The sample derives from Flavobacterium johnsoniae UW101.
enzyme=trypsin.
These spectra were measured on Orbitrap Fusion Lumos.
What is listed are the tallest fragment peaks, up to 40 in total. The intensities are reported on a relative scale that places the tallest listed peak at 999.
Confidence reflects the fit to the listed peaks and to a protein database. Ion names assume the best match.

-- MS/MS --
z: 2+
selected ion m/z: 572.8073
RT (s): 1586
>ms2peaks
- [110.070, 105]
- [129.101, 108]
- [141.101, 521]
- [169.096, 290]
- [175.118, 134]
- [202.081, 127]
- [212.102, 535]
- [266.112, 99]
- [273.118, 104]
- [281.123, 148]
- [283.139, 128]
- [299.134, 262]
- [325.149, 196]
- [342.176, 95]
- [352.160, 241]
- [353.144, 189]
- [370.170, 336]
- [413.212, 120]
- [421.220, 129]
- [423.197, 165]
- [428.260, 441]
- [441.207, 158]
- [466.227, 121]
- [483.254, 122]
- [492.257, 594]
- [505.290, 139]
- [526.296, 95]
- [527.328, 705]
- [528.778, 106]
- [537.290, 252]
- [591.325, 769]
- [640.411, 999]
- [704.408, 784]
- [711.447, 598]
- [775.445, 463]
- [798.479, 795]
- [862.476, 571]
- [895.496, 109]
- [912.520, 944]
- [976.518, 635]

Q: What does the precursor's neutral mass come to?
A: 1143.600 Da, i.e. (m/z − 1.00728) × 2.

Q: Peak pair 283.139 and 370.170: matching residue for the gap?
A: For a gap of 87.031, the match is serine (S), with residue mass 87.032.

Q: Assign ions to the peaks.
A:
y1 +R 175.118
y3 +VM(+15.99) 421.220
y4 +A 492.257
y5 +V 591.325
y6 +L 704.408
y7 +A 775.445
y8 +S 862.476
y9 +N 976.518
y10²⁺ +P 537.290
b2 +AP 169.096
b3 +N 283.139
b4 +S 370.170
b5 +A 441.207
y4-CH4SO 428.260
y5-CH4SO 527.328
y6-CH4SO 640.411
y7-CH4SO 711.447
y8-CH4SO 798.479
y9-CH4SO 912.520
y10-CH4SO²⁺ 505.290
y10-NH3²⁺ 528.778
b3-NH3 266.112
b4-H2O 352.160
b4-NH3 353.144
b5-H2O 423.197
a2 141.101
a4 342.176
a5 413.212
int(NS) 202.081
int(PN) 212.102
int(NSA) 273.118
int(PNS-H2O) 281.123
int(PNS) 299.134
int(PNSAL) 483.254

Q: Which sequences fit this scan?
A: APNSALVAVM(+15.99)R (confidence 99%)

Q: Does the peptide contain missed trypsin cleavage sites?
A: Zero missed sites.

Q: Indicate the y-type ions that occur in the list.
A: y1, y3, y4, y5, y6, y7, y8, y9 and y10.

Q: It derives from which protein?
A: Oxidoreductase domain protein (Fjoh_1312, A5FKD1), residues 26 to 36.